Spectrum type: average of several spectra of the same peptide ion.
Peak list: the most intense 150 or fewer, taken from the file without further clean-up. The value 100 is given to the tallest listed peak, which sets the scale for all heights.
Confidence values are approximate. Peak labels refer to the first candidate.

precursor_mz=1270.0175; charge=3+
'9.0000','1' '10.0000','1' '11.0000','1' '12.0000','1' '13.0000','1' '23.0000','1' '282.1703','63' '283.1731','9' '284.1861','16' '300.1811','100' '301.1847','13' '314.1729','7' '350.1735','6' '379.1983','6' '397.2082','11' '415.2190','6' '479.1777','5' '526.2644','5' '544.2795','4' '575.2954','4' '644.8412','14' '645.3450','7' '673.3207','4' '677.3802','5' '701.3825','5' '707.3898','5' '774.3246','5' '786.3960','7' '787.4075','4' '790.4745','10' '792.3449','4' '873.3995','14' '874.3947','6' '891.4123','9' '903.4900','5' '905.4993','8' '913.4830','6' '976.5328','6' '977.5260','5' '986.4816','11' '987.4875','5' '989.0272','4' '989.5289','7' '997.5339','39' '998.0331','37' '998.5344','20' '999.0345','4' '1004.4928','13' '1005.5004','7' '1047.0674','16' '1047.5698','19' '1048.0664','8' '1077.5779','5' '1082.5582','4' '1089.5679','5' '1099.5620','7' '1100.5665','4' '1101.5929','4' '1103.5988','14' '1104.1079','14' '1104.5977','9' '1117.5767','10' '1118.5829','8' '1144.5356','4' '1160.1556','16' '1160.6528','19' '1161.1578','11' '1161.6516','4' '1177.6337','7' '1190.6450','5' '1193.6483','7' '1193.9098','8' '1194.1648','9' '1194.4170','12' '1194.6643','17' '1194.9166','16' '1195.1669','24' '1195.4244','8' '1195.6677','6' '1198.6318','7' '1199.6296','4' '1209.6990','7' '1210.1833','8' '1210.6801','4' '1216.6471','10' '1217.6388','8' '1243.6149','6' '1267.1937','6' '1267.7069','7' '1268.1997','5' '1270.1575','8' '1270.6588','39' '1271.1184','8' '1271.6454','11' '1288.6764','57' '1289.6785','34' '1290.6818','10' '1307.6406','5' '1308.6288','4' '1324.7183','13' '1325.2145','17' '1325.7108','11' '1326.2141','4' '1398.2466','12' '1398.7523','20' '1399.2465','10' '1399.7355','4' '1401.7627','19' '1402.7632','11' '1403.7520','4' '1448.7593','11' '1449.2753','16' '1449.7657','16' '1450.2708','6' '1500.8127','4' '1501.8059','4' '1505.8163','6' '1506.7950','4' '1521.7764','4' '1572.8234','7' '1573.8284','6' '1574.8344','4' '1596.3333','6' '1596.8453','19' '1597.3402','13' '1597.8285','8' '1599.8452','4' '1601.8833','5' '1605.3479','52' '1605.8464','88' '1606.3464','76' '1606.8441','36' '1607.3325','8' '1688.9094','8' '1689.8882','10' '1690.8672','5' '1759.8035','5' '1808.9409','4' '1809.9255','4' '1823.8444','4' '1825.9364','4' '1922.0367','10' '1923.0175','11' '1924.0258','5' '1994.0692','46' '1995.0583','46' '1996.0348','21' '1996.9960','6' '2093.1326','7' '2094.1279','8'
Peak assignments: 314.17 -> b3 +EAL, 415.22 -> b4 +T, 792.34 -> b7 +FDD, 891.41 -> b8 +V, 1004.49 -> b9 +L, 1117.58 -> b10 +L, 1216.65 -> b11 +V, 1521.78 -> b14 +PAH, 1808.94 -> b17 +STV, 1922.04 -> b18 +L, 1596.85 -> b30(2+), 300.18 -> y5-17(2+), 1688.91 -> y31-17(2+), 397.21 -> b4-18, 544.28 -> b5-18, 774.32 -> b7-18, 873.40 -> b8-18, 986.48 -> b9-18, 1099.56 -> b10-18, 1198.63 -> b11-18, 479.18 -> TFDD internal, 874.39 -> b8-18 13C, 987.49 -> b9-18 13C, 1005.50 -> b9 13C, 1100.57 -> b10-18 13C, 1118.58 -> b10 13C, 1199.63 -> b11-18 13C, 1217.64 -> b11 13C, 1597.34 -> b30(2+) 13C, 1597.83 -> b30(2+) 13C2, 1809.93 -> b17 13C, 1923.02 -> b18 13C, 1924.03 -> b18 13C2
Possible sequences:
#1 EALTFDDVLLVPAHSTVLPN(+0.98)TADLSTQLTKTIRLN (0.70)
#2 EALTFDDVLLVPAHSTVLPNTADLSTQLTKTIRLN(+0.98) (0.15)
The doubt is over which residue is modified.
Protein match: Inosine-5'-monophosphate dehydrogenase (guaB, P0ADG7); Residues: 7-41

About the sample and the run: This one is from Escherichia coli. Which fragmentation method? HCD.